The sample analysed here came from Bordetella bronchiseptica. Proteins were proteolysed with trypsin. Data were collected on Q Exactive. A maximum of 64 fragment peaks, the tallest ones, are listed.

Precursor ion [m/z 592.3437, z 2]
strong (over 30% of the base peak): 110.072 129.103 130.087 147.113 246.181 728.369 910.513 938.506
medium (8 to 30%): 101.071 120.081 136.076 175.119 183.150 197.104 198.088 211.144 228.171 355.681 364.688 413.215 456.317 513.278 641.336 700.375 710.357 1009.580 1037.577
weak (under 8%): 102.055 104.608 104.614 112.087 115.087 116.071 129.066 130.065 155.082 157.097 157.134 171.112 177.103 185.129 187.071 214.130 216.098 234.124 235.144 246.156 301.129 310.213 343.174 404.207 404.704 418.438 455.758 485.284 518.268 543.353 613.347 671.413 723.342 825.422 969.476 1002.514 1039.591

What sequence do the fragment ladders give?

The 2+ precursor at m/z 592.3437 corresponds to a neutral mass of 1182.673 Da.

y ladder, read from the C-terminal end, beginning with water plus a proton (19.018):
y1 147.113: +128.095 = K
y2 246.181: +99.068 = V
y4 456.317: +210.136 = a mass that would fit L/I + P
y5 543.353: +87.036 = S
y6 671.413: +128.060 = Q
Gap between the last y ion and the whole peptide (MH+): 512.27 = a gap, not read here

b series read N-terminus first; origin at a proton (1.007):
b2 214.130: +213.123 = a mass that would fit G + R, or N + V
b3 343.174: +129.044 = E
b5 513.278: +170.104 = a mass that would fit A + V, or G + L/I
b6 641.336: +128.058 = Q
b7 728.369: +87.033 = S
b8 825.422: +97.053 = P
b9 938.506: +113.084 = L/I
b10 1037.577: +99.071 = V
What remains between the final b ion and the whole peptide (MH+, less water)? 128.09 = K

That gives {213.123}E{170.104}QSPLVK; these steps do not settle the rest. I and L are not distinguished.

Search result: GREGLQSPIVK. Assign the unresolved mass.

The gap of 213.123 is GR, calculated 213.123.
The gap of 170.104 is GL, calculated 170.106.
Calculated mass 1182.672 Da; observed 1182.673 Da.

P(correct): 99%
Peak labels: 101.071 is imm Q | 102.055 is imm E | 112.087 is imm R-NH3 | 129.103 is y1-H2O | 130.087 is y1-NH3 | 147.113 is y1 | 171.112 is int. GL | 183.150 is int. PI-CO | 187.071 is int. EG | 197.104 is b2-NH3 | 198.088 is int. QS-H2O | 211.144 is int. PI | 214.130 is b2 | 216.098 is int. QS | 228.171 is y2-H2O | 246.181 is y2 | 310.213 is int. PIV | 343.174 is b3 | 355.681 is b7-H2O(2+) | 364.688 is b7(2+) | 404.207 is b8-H2O(2+) | 404.704 is b8-NH3(2+) | 413.215 is b8(2+) | 456.317 is y4 | 485.284 is a5 | 513.278 is b5 | 543.353 is y5 | 613.347 is a6 | 641.336 is b6 | 671.413 is y6 | 700.375 is a7 | 710.357 is b7-H2O | 728.369 is b7 | 825.422 is b8 | 910.513 is a9 | 938.506 is b9 | 1009.580 is a10 | 1037.577 is b10